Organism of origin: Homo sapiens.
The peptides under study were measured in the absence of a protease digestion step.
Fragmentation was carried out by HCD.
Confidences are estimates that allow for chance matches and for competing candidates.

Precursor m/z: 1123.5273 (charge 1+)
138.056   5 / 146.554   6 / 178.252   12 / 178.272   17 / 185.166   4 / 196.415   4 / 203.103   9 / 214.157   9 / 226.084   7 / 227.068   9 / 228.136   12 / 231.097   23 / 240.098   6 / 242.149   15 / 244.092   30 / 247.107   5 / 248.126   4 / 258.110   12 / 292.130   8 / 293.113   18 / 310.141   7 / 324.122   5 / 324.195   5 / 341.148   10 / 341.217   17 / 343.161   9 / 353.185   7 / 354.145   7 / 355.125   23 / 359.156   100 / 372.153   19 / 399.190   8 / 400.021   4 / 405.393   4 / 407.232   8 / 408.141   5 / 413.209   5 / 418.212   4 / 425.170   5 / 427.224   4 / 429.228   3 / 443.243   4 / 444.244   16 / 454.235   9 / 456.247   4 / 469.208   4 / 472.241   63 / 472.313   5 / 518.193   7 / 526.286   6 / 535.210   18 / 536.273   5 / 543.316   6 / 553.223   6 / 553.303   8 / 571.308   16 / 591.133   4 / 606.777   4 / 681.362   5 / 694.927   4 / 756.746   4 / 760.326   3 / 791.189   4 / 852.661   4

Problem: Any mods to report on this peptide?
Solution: No modifications to list.

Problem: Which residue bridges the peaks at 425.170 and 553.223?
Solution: Subtraction gives 128.053, which matches the residue mass of glutamine (Q) (128.059).

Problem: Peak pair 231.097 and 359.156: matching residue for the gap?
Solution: It works out to 128.059, which fits glutamine (Q) (residue mass 128.059).

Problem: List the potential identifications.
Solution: TEQLVQDQY, firm, 99%

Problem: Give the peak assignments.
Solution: 310.141 is y2+; 425.170 is y3+; 553.223 is y4+; 231.097 is b2+; 359.156 is b3+; 472.241 is b4+; 571.308 is b5+; 292.130 is y2-H2O+; 535.210 is y4-H2O+; 454.235 is b4-H2O+; 553.303 is b5-H2O+; 681.362 is b6-H2O+; 203.103 is a2+; 444.244 is a4+; 543.316 is a5+; 341.217 is internal-QLV; 343.161 is internal-VQD; 372.153 is internal-QDQ; 456.247 is internal-LVQD

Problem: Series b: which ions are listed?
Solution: b2, b3, b4 and b5.